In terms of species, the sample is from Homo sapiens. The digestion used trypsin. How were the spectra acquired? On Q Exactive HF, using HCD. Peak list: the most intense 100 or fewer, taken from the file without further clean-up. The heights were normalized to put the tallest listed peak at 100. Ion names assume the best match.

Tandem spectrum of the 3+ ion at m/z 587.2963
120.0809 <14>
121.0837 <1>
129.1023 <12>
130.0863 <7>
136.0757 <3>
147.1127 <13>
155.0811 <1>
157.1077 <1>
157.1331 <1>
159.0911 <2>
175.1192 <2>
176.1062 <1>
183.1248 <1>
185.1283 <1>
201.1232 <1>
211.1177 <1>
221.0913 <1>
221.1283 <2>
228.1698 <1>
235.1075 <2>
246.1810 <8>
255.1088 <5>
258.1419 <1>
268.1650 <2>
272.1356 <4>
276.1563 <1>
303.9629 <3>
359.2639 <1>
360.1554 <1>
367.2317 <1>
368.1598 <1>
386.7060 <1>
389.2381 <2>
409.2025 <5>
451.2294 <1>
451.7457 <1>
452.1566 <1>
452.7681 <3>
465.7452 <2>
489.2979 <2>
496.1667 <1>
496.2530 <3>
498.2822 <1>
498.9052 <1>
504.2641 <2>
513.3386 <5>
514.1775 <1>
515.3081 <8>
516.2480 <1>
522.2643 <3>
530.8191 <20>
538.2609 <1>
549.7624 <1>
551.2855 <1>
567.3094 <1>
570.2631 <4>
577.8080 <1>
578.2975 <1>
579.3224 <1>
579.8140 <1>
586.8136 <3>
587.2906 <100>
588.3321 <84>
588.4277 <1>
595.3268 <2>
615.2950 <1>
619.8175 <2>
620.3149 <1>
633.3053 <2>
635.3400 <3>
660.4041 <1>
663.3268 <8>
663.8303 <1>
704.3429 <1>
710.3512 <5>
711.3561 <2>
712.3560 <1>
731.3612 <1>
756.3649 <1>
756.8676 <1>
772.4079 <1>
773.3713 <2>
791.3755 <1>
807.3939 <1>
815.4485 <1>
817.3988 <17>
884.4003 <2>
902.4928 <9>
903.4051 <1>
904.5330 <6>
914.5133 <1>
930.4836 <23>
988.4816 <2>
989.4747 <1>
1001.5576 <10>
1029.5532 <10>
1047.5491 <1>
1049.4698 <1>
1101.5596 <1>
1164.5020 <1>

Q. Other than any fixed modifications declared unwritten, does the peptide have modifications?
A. No reportable modification.

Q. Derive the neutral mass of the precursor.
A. 1758.867 Da, i.e. (m/z − 1.00728) × 3.

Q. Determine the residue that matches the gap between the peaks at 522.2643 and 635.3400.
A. The gap is 113.0757, which matches leucine or isoleucine (L/I), residue mass 113.0841.

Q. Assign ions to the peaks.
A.
175.1192 → y1 +R
451.2294 → y3 +FE
522.2643 → y4 +A
635.3400 → y5 +L
772.4079 → y6 +H
386.7060 → y6++
988.4816 → y8 +SE
1101.5596 → y9 +L
551.2855 → y9++
619.8175 → y10++ +H
663.3268 → y11++ +S
756.3649 → y12++ +W
538.2609 → y13+++ +T
157.1077 → y1-H2O
504.2641 → y4-H2O
221.1283 → a2
587.2906 → precursor+++
120.0809 → imm. F
159.0911 → imm. W
121.0837 → imm. F isotope
620.3149 → y10++ isotope
663.8303 → y11++ isotope
756.8676 → y12++ isotope

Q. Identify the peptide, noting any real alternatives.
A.
- FTWSHLSEHLAFER (90%)